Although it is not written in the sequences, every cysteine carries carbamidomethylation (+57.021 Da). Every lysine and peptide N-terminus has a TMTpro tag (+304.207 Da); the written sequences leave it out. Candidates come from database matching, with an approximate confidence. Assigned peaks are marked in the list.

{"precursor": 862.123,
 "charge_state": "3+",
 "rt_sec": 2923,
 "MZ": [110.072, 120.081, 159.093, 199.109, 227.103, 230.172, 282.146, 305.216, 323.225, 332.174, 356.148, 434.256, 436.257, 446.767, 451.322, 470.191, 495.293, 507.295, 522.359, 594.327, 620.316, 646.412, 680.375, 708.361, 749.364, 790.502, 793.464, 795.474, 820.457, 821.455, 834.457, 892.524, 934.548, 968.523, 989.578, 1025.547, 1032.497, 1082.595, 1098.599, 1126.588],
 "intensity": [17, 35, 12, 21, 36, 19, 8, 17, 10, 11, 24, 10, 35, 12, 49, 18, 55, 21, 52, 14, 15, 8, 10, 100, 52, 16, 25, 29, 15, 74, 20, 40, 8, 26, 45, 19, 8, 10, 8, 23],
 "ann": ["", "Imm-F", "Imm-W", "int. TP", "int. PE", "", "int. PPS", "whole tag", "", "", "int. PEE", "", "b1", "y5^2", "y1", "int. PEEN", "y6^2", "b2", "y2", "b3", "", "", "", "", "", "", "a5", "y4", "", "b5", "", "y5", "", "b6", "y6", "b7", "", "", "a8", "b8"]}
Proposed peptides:
  MASNIFGTPEENPPSWAK: confident
Modifications: only the fixed ones | Calculated mass: 2583.3289 Da | Share of listed intensity explained: 68% | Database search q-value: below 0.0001 | Taxon: Mus musculus | Observed mass: 2583.347 Da | Residues the ladder does not order: N4-I5, P9-N12, S15-W16

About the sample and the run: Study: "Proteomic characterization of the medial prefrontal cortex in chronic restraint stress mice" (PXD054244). Sample from Mus musculus. Recorded for this sample: material: medial prefrontal cortex. Proteolysis: trypsin. Instrument for these spectra: Orbitrap Fusion Lumos.